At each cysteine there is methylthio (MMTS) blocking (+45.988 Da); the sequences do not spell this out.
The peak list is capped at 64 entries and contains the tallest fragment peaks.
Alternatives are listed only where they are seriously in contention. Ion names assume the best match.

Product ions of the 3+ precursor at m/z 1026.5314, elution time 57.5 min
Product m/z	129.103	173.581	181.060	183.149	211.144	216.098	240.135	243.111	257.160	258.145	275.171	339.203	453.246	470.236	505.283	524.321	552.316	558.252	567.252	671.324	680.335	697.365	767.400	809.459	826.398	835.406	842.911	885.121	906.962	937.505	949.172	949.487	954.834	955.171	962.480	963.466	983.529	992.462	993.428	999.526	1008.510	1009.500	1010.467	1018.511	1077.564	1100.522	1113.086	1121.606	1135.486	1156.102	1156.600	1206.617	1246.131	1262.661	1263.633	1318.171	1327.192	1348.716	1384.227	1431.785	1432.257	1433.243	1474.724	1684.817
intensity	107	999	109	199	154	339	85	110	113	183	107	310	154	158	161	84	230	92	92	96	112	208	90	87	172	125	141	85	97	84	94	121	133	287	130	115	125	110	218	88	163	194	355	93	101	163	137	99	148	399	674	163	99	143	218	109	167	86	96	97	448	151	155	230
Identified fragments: 275.17 (y2 +QK), 505.28 (y4 +MV), 835.41 (y7 +NTD), 963.47 (y8 +Q), 1100.52 (y9 +H), 1684.82 (y14), 842.91 (y14^2), 906.96 (y15^2 +K), 1156.10 (y20^2), 1262.66 (y22^2 +NV), 954.83 (y25^3 +PLQ), 216.10 (b2 +SQ), 767.40 (b7), 129.10 (y1-H2O), 257.16 (y2-H2O), 258.15 (y2-NH3), 680.34 (y11-NH3^2), 962.48 (y16-NH3^2), 1318.17 (y23-NH3^2), 1113.09 (b20-H2O^2), 339.20 (internal QPL), 453.25 (internal PLQN), 552.32 (internal PLQNV), 955.17 (y25^3+i), 1156.60 (y20^2+i)
Candidate: SQPLQNVSAVLQKPNPLYHQNTDMVQK
Confidence in the match: 90%
Mods: none
Molecular formula: C134H217N39O42S
Theoretical neutral mass: 3076.5764 Da
Precursor error: -1.3 ppm
Intensity explained: 43%
Bonds covered: 10 of 26
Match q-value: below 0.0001
Species: Mus musculus
Residues whose order the peaks leave open: S1-Q2, P3-Q5, N6-V7, S8-Q12, P14-Y18, N21-D23, M24-V25, Q26-K27

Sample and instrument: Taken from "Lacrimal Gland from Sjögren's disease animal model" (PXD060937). The sample was taken from Mus musculus. The study compares the lacrimal gland proteome of a mouse model of Sjögren's disease and aqueous-deficient dry eye with wild-type control mice. Lacrimal glands from 38-week-old male NOD-derived NOR/LtJ mice and age- and sex-matched BALB/c controls were analysed by label-free quantitative proteomics. Conditions of this sample: material: lacrimal gland; strain: BALB/c; health: healthy control; time: 38 weeks of age; extract: urea lysate, S-Trap tryptic digest. Proteolysis: trypsin. Acquired on Orbitrap Fusion ETD with HCD.